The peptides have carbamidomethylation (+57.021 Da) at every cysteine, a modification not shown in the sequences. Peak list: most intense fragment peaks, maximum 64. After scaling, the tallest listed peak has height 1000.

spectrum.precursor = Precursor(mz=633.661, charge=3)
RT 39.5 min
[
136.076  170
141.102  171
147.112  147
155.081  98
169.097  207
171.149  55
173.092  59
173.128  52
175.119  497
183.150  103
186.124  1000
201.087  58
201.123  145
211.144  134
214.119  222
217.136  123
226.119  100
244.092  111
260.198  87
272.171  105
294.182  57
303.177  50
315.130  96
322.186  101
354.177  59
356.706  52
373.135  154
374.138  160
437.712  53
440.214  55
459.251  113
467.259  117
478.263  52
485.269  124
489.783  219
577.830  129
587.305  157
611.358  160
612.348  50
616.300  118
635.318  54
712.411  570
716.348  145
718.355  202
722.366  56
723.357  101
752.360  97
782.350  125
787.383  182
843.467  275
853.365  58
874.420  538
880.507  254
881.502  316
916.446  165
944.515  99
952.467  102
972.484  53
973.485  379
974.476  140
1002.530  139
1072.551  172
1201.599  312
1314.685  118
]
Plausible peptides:
1. NVEGGKIEVVSAEQHFR | near certain, 99%
PTMs: none
Molecular formula: C82H131N25O27
Share of listed intensity explained: 40%
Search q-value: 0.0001
Taxon: Dreissena polymorpha
Order taken from the database: N1-V2, E3-K6
Interpreted peaks: y_1 (175.119); y_2 (322.186); y_3 (459.251); y_4 (587.305); y_5 (716.348); y_6 (787.383); y_7 (874.420); y_7++ (437.712); y_8 (973.485); y_9 (1072.551); y_10 (1201.599); y_11 (1314.685); b_2 (214.119); a_2 (186.124); internal EGG (244.092)

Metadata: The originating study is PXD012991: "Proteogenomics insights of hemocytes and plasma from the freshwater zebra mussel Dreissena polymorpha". Sample organism: Dreissena polymorpha. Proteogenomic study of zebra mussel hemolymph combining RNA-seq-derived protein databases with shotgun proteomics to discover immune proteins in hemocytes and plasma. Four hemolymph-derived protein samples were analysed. Digestion of the proteins employed trypsin. The measurements were made on Q Exactive.